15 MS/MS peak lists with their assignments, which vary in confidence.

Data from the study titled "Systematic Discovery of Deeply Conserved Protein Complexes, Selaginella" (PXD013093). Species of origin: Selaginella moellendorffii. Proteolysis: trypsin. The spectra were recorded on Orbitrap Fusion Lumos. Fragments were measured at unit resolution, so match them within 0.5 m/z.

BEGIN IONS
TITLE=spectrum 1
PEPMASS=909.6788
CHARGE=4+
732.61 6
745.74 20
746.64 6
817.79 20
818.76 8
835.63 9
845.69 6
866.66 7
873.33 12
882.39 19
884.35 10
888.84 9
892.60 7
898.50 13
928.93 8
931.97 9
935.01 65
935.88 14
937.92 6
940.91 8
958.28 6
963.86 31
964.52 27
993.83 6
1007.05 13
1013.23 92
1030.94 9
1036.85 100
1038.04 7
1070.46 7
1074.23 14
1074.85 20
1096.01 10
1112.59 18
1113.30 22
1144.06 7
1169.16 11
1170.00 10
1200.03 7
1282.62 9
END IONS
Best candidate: MGLDLAFSPPHADFSGMVEGSPGDDLFISDVFHK
Confidence: good
PTMs: none | Formula: C164H239N39O51S2 | Backbone bonds with an ion: 3 of 33 | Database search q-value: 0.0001 | Observed mass: 3634.686 Da
Peak labels: y27+++ at 963.86, b21++ or y30+++ at 1074.23, y33+++ at 1169.16, b20++ at 1030.94

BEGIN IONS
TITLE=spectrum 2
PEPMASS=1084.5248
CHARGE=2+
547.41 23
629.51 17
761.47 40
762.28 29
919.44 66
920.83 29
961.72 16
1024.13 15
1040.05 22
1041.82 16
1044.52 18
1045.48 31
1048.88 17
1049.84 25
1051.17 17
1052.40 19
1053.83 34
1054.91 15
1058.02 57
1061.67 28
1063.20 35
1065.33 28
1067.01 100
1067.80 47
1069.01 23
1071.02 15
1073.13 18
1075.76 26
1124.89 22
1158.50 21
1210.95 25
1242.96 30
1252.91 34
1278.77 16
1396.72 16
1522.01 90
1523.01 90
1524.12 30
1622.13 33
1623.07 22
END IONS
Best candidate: ESDTLTPGDKYTVVDTDVGR
Confidence: good
PTMs: none | Formula: C91H146N24O37 | Backbone bonds with an ion: 7 of 19 | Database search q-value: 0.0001 | Observed mass: 2167.035 Da
Peak labels: y14 at 1522.01, y14 isotope at 1523.01, y17++ at 919.44, y7 at 761.47, y11 at 1252.91, b15 at 1622.13, prec-H2O++ at 1075.76, y5 at 547.41, y10 at 1124.89, b10 at 1044.52, b6-H2O at 629.51, y9 at 961.72

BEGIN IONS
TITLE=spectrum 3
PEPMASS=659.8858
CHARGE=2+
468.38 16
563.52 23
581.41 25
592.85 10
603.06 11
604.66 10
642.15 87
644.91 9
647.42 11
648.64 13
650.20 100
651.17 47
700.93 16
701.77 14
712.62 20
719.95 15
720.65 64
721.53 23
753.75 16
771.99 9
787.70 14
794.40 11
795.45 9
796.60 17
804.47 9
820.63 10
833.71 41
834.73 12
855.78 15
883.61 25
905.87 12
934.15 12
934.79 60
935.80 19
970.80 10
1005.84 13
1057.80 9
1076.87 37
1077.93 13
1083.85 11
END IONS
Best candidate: EIAATIFELIAK
Confidence: good
PTMs: none | Formula: C62H103N13O18 | Backbone bonds with an ion: 5 of 11 | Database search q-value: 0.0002 | Observed mass: 1317.757 Da
Peak labels: y6 at 720.65, y8 at 934.79, y7 at 833.71, y10 at 1076.87, y6 isotope at 721.53, y8 isotope at 935.80, y9 at 1005.84, y10 isotope at 1077.93, y7 isotope at 834.73, b10-H2O at 1083.85, b9-H2O at 970.80

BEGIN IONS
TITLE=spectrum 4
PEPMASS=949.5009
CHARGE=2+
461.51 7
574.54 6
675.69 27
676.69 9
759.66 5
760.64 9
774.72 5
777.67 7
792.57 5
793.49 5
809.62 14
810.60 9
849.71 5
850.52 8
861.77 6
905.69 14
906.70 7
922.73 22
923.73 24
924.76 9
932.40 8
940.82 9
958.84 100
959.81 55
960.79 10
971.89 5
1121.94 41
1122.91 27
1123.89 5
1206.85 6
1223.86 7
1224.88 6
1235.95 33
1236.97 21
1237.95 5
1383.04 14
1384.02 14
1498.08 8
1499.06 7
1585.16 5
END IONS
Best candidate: LSLSDFNYPSVTLSNLK
Confidence: firm
PTMs: none | Formula: C86H136N20O28 | Backbone bonds with an ion: 12 of 16 | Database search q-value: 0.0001 | Observed mass: 1896.987 Da
Peak labels: y9 at 958.84, y9 isotope at 959.81, y10 at 1121.94, y11 at 1235.95, y10 isotope at 1122.91, y6 at 675.69, b8-NH3 at 923.73, b8-H2O at 922.73, y11 isotope at 1236.97, y12 at 1383.04, y12 isotope at 1384.02, b7-NH3 at 760.64, b8-NH3 isotope at 924.76, y6 isotope at 676.69, y13 at 1498.08, y4 at 461.51, y13 isotope at 1499.06, b11 at 1223.86, b7 at 777.67, y8 at 861.77, b11-NH3 at 1206.85, b11 isotope at 1224.88, y5 at 574.54, b7-H2O at 759.66, y14 at 1585.16, y7 at 774.72, y15++ at 849.71

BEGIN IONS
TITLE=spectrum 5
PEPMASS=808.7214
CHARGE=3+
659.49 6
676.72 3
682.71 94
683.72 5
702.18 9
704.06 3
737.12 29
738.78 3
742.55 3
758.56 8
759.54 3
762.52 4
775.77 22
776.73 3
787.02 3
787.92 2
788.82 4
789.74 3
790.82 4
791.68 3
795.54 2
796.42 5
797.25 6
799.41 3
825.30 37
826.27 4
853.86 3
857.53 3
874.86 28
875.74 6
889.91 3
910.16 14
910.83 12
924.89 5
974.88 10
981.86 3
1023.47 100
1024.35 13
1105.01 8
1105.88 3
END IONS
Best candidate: ESYPEAVVFQAGEAAIAYSHER
Confidence: good
PTMs: none | Formula: C108H158N28O36 | Backbone bonds with an ion: 8 of 21 | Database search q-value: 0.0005 | Observed mass: 2423.142 Da
Peak labels: y19++ at 1023.47, y19+++ at 682.71, y15++ at 825.30, y20+++ at 737.12, y16++ at 874.86, y14++ or b15++ at 775.77, y17++ at 910.16, y18++ at 974.88, y13++ at 702.18, b7-H2O at 758.56, b6-H2O at 659.49, y6 at 762.52, b7-H2O isotope at 759.54

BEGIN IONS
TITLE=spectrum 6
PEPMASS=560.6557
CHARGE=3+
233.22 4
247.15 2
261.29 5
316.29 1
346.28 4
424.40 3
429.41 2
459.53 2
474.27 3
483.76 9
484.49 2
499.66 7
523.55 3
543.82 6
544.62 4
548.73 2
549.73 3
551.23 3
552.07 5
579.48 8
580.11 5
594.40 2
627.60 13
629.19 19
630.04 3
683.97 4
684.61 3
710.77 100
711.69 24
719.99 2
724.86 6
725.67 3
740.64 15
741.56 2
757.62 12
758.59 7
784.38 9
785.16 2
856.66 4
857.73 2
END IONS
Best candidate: LFYVAPRPELLAYK
Confidence: good
PTMs: none | Formula: C83H126N18O19 | Backbone bonds with an ion: 5 of 13 | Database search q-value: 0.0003 | Observed mass: 1678.945 Da
Peak labels: y12++ at 710.77, y11++ at 629.19, y13++ at 784.38, y10++ at 579.48, y9++ at 543.82, b2 at 261.29, a2 at 233.22, b5 at 594.40

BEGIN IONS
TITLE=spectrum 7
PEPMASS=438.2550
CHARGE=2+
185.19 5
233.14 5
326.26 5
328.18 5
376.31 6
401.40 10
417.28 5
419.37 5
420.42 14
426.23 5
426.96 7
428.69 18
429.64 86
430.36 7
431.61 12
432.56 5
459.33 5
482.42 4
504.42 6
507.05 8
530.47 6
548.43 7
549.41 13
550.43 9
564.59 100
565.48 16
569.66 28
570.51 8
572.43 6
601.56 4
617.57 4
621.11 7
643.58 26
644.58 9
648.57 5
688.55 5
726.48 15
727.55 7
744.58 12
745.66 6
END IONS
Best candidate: MTLLQAAK
Confidence: firm
PTMs: none | Formula: C38H70N10O11S | Backbone bonds with an ion: 4 of 7 | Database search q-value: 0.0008 | Observed mass: 874.495 Da
Peak labels: prec-H2O++ at 429.64, y6 at 643.58, y7-H2O at 726.48, y7 at 744.58, y6 isotope at 644.58, y5 at 530.47, y7 isotope at 745.66, y4 at 417.28, b3-H2O at 328.18, b2 at 233.14, b4 at 459.33

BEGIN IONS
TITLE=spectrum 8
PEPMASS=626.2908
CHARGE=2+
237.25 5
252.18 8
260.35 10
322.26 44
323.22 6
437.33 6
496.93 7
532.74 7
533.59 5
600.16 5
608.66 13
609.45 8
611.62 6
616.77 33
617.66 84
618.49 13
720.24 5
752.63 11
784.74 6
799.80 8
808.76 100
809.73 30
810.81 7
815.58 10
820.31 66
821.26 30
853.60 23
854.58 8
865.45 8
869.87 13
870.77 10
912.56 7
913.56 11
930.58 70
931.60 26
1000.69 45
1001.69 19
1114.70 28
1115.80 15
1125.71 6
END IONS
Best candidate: HNFTSLDDFR
Confidence: firm
PTMs: none | Formula: C55H78N16O18 | Backbone bonds with an ion: 6 of 9 | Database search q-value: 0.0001 | Observed mass: 1250.567 Da
Peak labels: prec-H2O++ at 617.66, b8 at 930.58, y8 at 1000.69, y2 at 322.26, y9 at 1114.70, b8 isotope at 931.60, y7 at 853.60, y8 isotope at 1001.69, y9 isotope at 1115.80, y6 at 752.63, b8-NH3 at 913.56, b7 at 815.58, y7 isotope at 854.58, b2 at 252.18, b8-H2O at 912.56, y3 at 437.33

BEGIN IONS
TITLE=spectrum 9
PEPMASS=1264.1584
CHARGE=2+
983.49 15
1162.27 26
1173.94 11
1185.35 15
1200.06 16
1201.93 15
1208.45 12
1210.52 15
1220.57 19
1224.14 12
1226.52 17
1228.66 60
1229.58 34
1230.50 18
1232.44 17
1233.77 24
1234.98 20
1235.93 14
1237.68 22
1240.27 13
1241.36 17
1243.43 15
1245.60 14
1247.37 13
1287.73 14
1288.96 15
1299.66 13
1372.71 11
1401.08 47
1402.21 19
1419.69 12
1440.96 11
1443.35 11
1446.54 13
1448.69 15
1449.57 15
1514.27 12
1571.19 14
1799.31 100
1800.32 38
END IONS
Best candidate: NDLSGEIPTSISNGNALQLIDLSR
Confidence: tentative
Observed mass: 2526.302 Da
Peak labels: y17 at 1799.31, y13 at 1401.08, y17 isotope at 1800.32, y13 isotope at 1402.21, y11 at 1200.06, b16 at 1571.19, y14 at 1514.27

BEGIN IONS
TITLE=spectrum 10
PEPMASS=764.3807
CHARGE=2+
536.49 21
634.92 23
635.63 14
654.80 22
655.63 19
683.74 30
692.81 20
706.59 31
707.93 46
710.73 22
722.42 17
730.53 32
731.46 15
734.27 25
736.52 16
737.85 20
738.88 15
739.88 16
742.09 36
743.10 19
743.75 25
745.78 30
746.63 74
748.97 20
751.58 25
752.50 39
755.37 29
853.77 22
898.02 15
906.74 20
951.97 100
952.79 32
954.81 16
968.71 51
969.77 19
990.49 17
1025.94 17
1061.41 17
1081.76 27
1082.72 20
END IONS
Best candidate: EGFIIDMDGVIYR
Confidence: good
PTMs: none | Formula: C69H106N16O21S | Backbone bonds with an ion: 4 of 12 | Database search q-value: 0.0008 | Observed mass: 1526.747 Da
Peak labels: y8 at 968.71, y9 at 1081.76, y7 at 853.77, y9 isotope at 1082.72, y8 isotope at 969.77, y6 at 722.42

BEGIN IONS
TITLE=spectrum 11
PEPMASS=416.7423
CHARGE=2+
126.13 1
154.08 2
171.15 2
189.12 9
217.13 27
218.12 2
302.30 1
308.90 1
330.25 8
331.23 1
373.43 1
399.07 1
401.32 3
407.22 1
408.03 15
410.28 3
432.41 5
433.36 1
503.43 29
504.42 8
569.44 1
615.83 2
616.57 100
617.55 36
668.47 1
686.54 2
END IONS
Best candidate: SEIASVVK
Confidence: firm
PTMs: none | Formula: C36H65N9O13 | Backbone bonds with an ion: 3 of 7 | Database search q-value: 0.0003 | Observed mass: 831.470 Da
Peak labels: y6 at 616.57, y6 isotope at 617.55, y5 at 503.43, b2 at 217.13, prec-H2O++ at 408.03, a2 at 189.12, b3 at 330.25, y5 isotope at 504.42, y4 at 432.41, b4 at 401.32, y4 isotope at 433.36, b7-H2O at 668.47, b6-H2O at 569.44, a3 at 302.30

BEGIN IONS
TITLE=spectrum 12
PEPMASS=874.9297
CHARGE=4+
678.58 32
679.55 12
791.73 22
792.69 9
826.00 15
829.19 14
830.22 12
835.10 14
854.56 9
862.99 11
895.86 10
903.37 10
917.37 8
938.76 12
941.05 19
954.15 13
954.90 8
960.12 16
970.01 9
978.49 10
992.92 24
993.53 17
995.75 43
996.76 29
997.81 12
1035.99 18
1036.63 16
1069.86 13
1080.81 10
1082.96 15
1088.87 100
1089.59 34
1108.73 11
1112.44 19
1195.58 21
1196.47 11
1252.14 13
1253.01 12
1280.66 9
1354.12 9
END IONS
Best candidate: YAGTEVQFDDAEHVLLKEDDLIGFLSTDDIK
Confidence: good
PTMs: none | Formula: C156H238N36O55 | Backbone bonds with an ion: 6 of 30 | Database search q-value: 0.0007 | Observed mass: 3495.690 Da
Peak labels: y9 at 995.75, y6 at 678.58, y9 isotope at 996.76, y26+++ at 992.92, y6 isotope at 679.55, y8 at 938.76, y10 at 1108.73, b24++ at 1354.12

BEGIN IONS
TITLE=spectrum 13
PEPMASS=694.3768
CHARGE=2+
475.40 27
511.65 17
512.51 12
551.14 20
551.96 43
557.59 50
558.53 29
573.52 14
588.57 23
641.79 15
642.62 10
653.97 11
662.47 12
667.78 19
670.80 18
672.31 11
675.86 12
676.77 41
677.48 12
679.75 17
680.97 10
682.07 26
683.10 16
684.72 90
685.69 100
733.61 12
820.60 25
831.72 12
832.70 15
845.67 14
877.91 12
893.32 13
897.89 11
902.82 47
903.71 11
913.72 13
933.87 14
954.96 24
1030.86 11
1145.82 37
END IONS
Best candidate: LEDQGGSIIGGTIK
Confidence: good
PTMs: none | Formula: C59H102N16O22 | Backbone bonds with an ion: 6 of 13 | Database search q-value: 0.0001 | Observed mass: 1386.739 Da
Peak labels: prec-H2O++ at 685.69, y10 at 902.82, y12 at 1145.82, y5 at 475.40, y6 at 588.57, y12++ at 573.52, y9 at 845.67, b9 at 913.72, y10 isotope at 903.71, y11 at 1030.86

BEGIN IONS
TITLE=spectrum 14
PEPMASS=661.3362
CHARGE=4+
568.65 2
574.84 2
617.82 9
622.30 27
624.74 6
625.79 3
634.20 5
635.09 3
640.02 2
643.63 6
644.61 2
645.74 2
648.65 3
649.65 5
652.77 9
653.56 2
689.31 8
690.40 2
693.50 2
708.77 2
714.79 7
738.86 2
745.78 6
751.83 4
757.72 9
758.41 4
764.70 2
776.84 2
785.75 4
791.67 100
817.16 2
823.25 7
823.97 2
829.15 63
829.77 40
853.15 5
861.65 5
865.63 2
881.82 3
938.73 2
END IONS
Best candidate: SAITEEHIGSQLEGSTVQQAVSDKK
Confidence: good
PTMs: none | Formula: C110H184N32O43 | Backbone bonds with an ion: 2 of 24 | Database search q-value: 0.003 | Observed mass: 2641.316 Da
Peak labels: y23+++ at 829.15, y21+++ at 757.72

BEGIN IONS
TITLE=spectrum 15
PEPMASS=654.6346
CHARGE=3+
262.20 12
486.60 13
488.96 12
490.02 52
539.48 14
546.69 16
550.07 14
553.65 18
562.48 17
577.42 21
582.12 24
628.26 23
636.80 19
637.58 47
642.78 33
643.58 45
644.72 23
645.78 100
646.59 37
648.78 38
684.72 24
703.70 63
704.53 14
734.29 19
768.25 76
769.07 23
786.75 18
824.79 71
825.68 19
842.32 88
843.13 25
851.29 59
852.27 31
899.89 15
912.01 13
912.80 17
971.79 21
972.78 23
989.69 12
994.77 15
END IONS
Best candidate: QWLEDQGHDYIVTDDK
Confidence: firm
PTMs: none | Formula: C86H124N22O31 | Backbone bonds with an ion: 8 of 15 | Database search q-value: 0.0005 | Observed mass: 1960.882 Da
Peak labels: y11++ at 645.78, y13++ at 768.25, y14++ at 824.79, y12++ at 703.70, b14++ at 851.29, prec-H2O+++ at 648.78, y10++ at 582.12, y5 at 577.42, b10++ or y11-H2O++ at 636.80, y9++ at 553.65, y14+++ at 550.07, y2 at 262.20, b8-H2O++ at 488.96